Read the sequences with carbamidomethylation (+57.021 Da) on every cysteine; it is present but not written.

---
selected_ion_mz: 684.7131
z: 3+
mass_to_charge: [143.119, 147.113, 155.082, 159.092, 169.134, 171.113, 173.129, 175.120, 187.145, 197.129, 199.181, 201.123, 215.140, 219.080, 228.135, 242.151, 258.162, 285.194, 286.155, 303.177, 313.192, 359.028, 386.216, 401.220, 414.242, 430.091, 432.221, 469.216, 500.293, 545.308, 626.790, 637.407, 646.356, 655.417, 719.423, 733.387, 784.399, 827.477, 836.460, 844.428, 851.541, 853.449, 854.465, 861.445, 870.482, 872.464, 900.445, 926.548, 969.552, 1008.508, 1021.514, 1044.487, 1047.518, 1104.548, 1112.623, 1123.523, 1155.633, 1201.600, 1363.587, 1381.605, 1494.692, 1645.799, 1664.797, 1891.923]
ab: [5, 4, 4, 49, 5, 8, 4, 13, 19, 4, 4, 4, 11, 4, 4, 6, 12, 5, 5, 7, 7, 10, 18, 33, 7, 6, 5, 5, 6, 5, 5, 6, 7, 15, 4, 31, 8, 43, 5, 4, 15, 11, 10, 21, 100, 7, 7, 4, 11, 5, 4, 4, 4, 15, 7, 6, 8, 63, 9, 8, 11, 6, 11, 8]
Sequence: GKGVVTLPVPGWQSTLEQR, high
Elemental formula: C92H150N26O27
Calculated monoisotopic mass: 2051.1164 Da
Error: +0.5 ppm
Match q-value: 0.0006
Protein's organism: Enterobacter cloacae
Precursor neutral mass: 2051.117 Da
Order taken from the database: G1-L7, P8-V9
Matched peaks: 1201.600 y10, 159.092 imm W, 733.387 y6, 861.445 y7, 655.417 b7, 1104.548 y9, 851.541 b9, 175.120 y1, 303.177 y2, 646.356 y5, 637.407 b7-H2O, 286.155 y2-NH3, 285.194 int. KGV, 545.308 y4, 432.221 y3, 844.428 y7-NH3, 1047.518 y8

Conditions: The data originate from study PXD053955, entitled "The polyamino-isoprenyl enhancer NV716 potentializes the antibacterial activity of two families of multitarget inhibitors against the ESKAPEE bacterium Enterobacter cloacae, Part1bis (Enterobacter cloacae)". The analysed material came from Enterobacter cloacae. Peptides were generated by digestion with trypsin. Spectra from Q Exactive Plus. Fragment peaks have been charge-reduced to 1+ wherever their charge could be determined.